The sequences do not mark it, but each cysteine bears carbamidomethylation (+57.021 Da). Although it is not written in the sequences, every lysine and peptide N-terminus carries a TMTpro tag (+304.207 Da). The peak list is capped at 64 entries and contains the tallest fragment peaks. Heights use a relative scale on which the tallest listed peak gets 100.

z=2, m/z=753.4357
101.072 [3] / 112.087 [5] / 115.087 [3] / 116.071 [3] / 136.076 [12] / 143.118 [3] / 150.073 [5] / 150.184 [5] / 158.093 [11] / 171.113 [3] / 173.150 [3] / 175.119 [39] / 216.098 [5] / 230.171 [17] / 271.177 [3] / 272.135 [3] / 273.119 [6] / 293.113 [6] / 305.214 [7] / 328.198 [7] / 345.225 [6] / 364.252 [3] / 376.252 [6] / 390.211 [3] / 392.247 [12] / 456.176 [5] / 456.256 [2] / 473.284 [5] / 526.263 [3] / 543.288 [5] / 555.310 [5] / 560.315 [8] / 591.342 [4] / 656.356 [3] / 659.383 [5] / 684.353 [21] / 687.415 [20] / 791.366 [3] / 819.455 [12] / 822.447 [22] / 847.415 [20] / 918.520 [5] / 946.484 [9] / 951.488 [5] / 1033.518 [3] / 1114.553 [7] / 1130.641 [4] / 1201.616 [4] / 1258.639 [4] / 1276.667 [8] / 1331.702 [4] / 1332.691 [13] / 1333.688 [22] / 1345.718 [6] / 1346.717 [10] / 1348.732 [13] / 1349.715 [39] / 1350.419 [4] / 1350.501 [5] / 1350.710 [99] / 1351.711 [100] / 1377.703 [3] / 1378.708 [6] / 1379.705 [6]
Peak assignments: 175.12: y1; 390.21: y3; 687.42: y6; 376.25: b1; 591.34: b3; 819.46: b5; 918.52: b6; 158.09: y1-NH3; 272.14: y2-NH3; 101.07: imm(Q); 112.09: imm(R-NH3); 305.21: intact tag
Assignment: ASQLDVVVTNR (confidence 0.90)
Mods: only the fixed ones
Chemical formula: C58[13C]7H113N17[15N]2O21
Precursor mass error: +2.3 ppm
Matched intensity: 17%
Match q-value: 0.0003
Neutral mass: 1504.857 Da

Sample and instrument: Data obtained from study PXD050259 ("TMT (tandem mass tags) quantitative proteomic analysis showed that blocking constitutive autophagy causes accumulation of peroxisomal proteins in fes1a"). Taxonomy: Arabidopsis thaliana. The sample: material: seedlings; medium: MS solid medium. The peptides come from proteins digested with trypsin. MS/MS on Q Exactive HF, fragmentation by HCD.